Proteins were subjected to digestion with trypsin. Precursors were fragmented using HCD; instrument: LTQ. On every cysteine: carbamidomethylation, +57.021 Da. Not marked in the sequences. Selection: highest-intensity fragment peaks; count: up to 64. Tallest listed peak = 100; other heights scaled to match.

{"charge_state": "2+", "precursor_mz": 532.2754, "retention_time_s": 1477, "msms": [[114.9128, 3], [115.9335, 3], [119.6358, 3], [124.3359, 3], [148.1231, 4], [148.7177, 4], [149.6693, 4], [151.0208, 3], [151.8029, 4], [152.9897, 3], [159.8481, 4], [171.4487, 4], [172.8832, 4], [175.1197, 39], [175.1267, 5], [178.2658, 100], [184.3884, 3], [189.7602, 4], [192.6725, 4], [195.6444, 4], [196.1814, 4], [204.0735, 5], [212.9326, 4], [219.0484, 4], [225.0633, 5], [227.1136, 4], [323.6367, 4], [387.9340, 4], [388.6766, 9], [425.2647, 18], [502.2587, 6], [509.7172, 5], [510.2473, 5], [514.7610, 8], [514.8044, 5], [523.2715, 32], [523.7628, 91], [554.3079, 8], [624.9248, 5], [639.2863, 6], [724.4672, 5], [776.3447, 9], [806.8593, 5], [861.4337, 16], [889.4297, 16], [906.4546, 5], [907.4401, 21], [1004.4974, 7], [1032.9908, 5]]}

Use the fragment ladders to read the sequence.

Given a precursor m/z of 532.2754 and a charge of 2+, the neutral mass equals 1062.536 Da.

y series from the C-terminal end, starting value H2O + H+ (19.018):
y1 175.1197: +156.1019 = R
y3 425.2647: +250.1450 = maybe H + L/I; order not shown
y4 554.3079: +129.0432 = E
y(n) 907.4401: +353.1322 = a gap (residues unknown)
From the end of the y ladder to the whole peptide (MH+): 156.10 = R

From a start of one proton (1.007), the b ions read from the N-terminal end:
b(n) 510.2473: +509.2400 = a gap (residues unknown)
b(n) 639.2863: +129.0390 = E
b(n) 776.3447: +137.0584 = H
b(n) 889.4297: +113.0850 = L/I
(MH+ - H2O) less the final b ion: 156.10 = R

From these steps alone: R(353.1322 Da)EHLR. I and L are not distinguished.

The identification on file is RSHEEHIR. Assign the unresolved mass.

The gap of 353.1322 is SHE, calculated 353.134.
Total: 1062.532 Da calculated, 1062.536 Da from the precursor.

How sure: fairly confident
Annotation: 175.12 y(1), 227.11 b(2)-NH3, 388.68 b(6)^2, 425.26 y(3), 510.25 b(4), 523.27 precursor-H2O^2, 523.76 precursor-NH3^2, 554.31 y(4), 639.29 b(5), 776.34 b(6), 861.43 a(7), 889.43 b(7), 907.44 y(7)